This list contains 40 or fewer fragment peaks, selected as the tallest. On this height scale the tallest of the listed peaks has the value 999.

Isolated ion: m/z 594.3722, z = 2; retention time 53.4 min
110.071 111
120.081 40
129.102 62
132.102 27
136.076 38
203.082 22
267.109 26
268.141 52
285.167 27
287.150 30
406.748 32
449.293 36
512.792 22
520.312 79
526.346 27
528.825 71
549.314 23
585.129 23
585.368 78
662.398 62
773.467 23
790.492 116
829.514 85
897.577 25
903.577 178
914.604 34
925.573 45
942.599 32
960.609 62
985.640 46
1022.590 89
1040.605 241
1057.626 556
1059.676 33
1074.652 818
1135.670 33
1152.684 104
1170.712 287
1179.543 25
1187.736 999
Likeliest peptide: QRLKFRLNL
Estimated confidence: 99%
Calculated mass: 1186.7299 Da
Explained intensity: 43%
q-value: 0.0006
Source protein: Proteasome subunit beta type-3 (PSMB3, P49720)
Residues: 65-73
Protein's organism: Homo sapiens
Precursor neutral mass: 1186.730 Da
Order not shown by the fragments: F5-R6
Fragment annotation:
132.102  y1
662.398  y5
790.492  y6
903.577  y7
1059.676  y8
285.167  b2
526.346  b4
829.514  b6
942.599  b7
528.825  b8^2+
773.467  y6-NH3
268.141  b2-NH3
406.748  b6-NH3^2+
925.573  b7-NH3
520.312  b8-NH3^2+
914.604  a7
585.368  p-H2O^2+
1187.736  p
120.081  immonium F

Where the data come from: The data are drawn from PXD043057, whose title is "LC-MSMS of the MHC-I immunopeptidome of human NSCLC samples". Organism(s): Homo sapiens. Recorded for this sample: material: lung tumor tissue; clinical group: non-small cell lung carcinoma; extract: MHC class I immunoprecipitation (W6/32), eluted peptides. Digestion enzyme: none used. Data were collected on orbitrap.